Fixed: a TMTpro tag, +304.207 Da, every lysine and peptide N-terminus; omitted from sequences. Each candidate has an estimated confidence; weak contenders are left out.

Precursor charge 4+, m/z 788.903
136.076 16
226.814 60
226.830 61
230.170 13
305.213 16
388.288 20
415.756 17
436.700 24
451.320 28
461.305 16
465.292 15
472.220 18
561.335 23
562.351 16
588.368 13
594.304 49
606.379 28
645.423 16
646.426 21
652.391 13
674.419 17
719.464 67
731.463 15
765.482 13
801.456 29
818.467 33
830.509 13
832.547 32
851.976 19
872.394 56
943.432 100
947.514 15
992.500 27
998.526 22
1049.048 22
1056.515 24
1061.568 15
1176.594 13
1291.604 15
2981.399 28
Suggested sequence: SSDYDAIIKEMDDNEGSLTLATR (confidence 99%)
Calculated mass: 3151.5840 Da | Bonds covered: 12 of 22 | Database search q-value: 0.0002 | Measured neutral mass: 3151.583 Da
Fragment annotation: 943.432: b6; 872.394: b5; 594.304: b3; 818.467: y8; 801.456: b9(2+); 992.500: y15(2+); 1056.515: b7; 561.335: y5; 1049.048: y16(2+); 674.419: y6; 562.351: internal KE; 305.213: cleaved tag; 136.076: Imm-Y; 1291.604: y12; 947.514: y9; 1176.594: y11

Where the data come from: Digestion protease: trypsin. Instrument used: Orbitrap Fusion Lumos.